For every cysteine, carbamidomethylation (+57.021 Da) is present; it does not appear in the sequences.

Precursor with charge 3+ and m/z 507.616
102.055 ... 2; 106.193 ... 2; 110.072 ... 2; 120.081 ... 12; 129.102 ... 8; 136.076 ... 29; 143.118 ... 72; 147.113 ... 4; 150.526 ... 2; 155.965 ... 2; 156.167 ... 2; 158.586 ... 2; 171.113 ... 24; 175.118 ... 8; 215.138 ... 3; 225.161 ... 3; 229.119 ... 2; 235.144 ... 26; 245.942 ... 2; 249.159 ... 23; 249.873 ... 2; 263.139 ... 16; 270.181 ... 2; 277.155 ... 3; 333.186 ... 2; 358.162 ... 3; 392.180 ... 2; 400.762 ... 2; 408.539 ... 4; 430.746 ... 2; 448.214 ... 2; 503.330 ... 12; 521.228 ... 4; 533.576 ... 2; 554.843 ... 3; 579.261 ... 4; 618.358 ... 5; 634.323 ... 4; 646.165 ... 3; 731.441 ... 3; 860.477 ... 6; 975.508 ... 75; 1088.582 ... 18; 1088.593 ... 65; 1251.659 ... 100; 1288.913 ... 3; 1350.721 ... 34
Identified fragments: E immonium (102.055), Y immonium (136.076), a2 (143.118), b2 (171.113), y1 (175.118), int(ID) (229.119), int(VY-CO) (235.144), int(YI-CO) (249.159), int(VY) (263.139), b3 (270.181), int(YI) (277.155), int(IDE) (358.162), int(YID) (392.180), y7++ (430.746), y4 (503.330), y5 (618.358), y6 (731.441), y7 (860.477), y8 (975.508), y9 (1088.593), y10 (1251.659), y11 (1350.721)
Peptide call: GIVYIDEIDKISR (firm)
Modifications: none
Elemental formula: C68H113N17O22
Calculated mass: 1519.8246 Da
Bond coverage: 9 of 12
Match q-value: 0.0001
From protein: ATP-dependent Clp protease ATP-binding subunit ClpX (clpX, P0A6H3)
Protein positions: 179-191
Protein's organism: Escherichia coli

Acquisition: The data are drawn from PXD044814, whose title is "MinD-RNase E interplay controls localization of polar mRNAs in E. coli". Sample from Escherichia coli. The sample: strain: chi1488 (minicell-producing); material: minicells (cell poles); extract: anti-GFP pull-down of MS2-GFP-bound RNA, on-bead tryptic digest. Digestion: trypsin. Mass spectrometer: Q Exactive Plus. These are deconvoluted peaks, so an ion of higher charge, the precursor included, can appear at its 1+ m/z.